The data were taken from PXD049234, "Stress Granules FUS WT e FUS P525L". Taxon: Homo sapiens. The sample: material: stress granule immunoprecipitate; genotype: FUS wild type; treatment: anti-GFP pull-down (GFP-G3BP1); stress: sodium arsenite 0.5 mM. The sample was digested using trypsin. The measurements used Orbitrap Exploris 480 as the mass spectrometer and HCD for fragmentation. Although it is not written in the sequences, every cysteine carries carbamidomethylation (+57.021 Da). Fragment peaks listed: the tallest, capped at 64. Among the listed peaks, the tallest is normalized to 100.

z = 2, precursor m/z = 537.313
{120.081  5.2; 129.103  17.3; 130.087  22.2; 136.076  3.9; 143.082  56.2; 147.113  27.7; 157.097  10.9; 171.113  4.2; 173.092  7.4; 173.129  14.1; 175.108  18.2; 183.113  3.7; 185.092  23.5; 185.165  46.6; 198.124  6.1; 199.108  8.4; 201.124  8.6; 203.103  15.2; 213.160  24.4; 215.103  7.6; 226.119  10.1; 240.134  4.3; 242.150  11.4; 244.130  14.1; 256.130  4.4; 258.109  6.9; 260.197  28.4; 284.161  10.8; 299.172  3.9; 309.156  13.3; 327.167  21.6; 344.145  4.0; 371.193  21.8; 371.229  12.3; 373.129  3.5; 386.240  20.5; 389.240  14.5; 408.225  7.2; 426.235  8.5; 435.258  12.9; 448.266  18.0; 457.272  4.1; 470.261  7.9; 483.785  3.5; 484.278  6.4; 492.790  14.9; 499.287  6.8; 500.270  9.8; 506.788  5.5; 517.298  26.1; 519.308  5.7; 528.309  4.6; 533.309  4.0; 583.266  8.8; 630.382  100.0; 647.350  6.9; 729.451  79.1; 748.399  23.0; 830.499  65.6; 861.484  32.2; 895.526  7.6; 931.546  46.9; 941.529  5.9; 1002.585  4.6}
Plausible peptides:
#1 AATTVLQELK, confident, 99%
Mods: none
Calculated mass: 1072.6128 Da
Matched intensity: 76%
Backbone bonds with an ion: 9 of 9
Measured neutral mass: 1072.611 Da
Identified fragments: y1-H2O (129.10), y1-NH3 (130.09), b2 (143.08), y1 (147.11), AT internal (173.09), TV-CO internal (173.13), TT-CO internal (175.11), TV-H2O internal (183.11), TT-H2O internal (185.09), VL-CO internal (185.17), TV internal (201.12), TT internal (203.10), VL internal (213.16), b3-H2O (226.12), LQ internal (242.15), b3 (244.13), QE internal (258.11), y2 (260.20), b4-H2O (327.17), LQE internal (371.19), y3-H2O (371.23), y3 (389.24), b5-H2O (426.24), y8-H2O²⁺ (457.27), VLQE internal (470.26), LQEL internal (484.28), y9-H2O²⁺ (492.79), y4-H2O (499.29), y4-NH3 (500.27), y4 (517.30), p-H2O²⁺ (528.31), y5 (630.38), y6 (729.45), y7 (830.50), y8 (931.55), y9 (1002.59)